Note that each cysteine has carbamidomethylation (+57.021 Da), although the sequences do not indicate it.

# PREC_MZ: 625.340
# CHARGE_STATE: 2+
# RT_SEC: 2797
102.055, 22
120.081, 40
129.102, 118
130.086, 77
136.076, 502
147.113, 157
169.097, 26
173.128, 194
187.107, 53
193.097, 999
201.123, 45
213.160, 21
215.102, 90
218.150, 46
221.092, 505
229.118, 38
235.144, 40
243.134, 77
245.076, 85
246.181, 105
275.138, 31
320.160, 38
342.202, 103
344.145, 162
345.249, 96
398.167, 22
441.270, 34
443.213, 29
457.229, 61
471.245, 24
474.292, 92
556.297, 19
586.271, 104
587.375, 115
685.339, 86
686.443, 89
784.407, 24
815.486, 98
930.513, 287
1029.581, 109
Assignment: GYVDEVLEVVK (0.99)
Cleavages seen: 9 of 10; Precursor neutral mass: 1248.665 Da
Matched peaks: a2 at 193.10; b2 at 221.09; imm Y at 136.08; y8 at 930.51; int. VDE at 344.15; y1 at 147.11; y1-H2O at 129.10; y5 at 587.38; y9 at 1029.58; y2 at 246.18; int. EVL at 342.20; y7 at 815.49; y3 at 345.25; y4 at 474.29; int. VD at 215.10; y6 at 686.44; int. DE at 245.08; y1-NH3 at 130.09; int. LE at 243.13; int. DEVL at 457.23; int. VD-CO at 187.11; int. EV-CO at 201.12; b3 at 320.16; int. EV at 229.12; int. VLEV at 441.27; int. VDEV at 443.21; int. EVLE at 471.25; imm E at 102.06; int. VL at 213.16

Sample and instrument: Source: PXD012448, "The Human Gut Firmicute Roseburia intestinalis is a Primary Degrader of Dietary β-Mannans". The specimen is from Roseburia intestinalis L1-82. The sample: strain: L1-82; genome: PRJNA30005; medium: YCFA with 0.5% glucose; time: mid-exponential phase. Proteins were subjected to digestion with trypsin. Fragmentation was carried out by HCD, with Q Exactive as the instrument.